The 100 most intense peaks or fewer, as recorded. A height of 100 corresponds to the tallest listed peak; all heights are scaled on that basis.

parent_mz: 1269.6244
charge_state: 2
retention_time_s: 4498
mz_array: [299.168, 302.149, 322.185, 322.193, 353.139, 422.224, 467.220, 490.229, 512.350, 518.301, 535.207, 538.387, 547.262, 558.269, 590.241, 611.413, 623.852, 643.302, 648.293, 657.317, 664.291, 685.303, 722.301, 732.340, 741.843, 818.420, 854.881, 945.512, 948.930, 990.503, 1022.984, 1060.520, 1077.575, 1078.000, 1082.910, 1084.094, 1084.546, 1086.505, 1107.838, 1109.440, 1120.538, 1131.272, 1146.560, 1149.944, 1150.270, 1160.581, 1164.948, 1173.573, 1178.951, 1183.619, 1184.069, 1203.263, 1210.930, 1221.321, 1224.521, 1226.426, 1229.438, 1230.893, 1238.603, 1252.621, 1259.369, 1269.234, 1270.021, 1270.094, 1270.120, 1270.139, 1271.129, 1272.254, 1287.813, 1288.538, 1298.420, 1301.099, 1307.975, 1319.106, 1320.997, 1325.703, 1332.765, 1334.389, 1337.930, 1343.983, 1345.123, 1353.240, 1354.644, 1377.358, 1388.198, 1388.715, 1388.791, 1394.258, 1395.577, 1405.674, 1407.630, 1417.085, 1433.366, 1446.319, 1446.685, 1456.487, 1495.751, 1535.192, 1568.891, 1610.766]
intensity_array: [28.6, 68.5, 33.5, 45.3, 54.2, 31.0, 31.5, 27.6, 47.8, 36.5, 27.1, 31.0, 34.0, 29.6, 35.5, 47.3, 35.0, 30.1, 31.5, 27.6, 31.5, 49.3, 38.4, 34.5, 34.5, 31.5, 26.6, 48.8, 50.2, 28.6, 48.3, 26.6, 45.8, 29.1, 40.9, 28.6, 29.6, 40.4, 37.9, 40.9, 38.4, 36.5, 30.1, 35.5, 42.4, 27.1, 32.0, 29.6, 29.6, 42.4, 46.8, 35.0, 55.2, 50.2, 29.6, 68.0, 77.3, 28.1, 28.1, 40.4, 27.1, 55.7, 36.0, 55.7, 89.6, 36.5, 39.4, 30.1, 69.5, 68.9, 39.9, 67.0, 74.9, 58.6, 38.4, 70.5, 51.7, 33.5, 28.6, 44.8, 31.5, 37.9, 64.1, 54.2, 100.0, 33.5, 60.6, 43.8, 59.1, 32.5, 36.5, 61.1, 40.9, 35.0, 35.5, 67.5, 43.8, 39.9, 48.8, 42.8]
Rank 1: GDQAYLTGDVLVMDELGYLYFR
Posterior probability: 60%
Fragment matches: 322.185 -> y2, 535.207 -> b5, 648.293 -> b6, 818.420 -> y6, 1060.520 -> y8, 1405.674 -> y11

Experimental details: The origin of the sample is Homo sapiens. Sample conditions: strain: FreeStyle 293-F; material: cells; treatment: biotinylated GCGR agonist; dose: 1 µM; time: 10 min. Proteins were proteolysed with trypsin.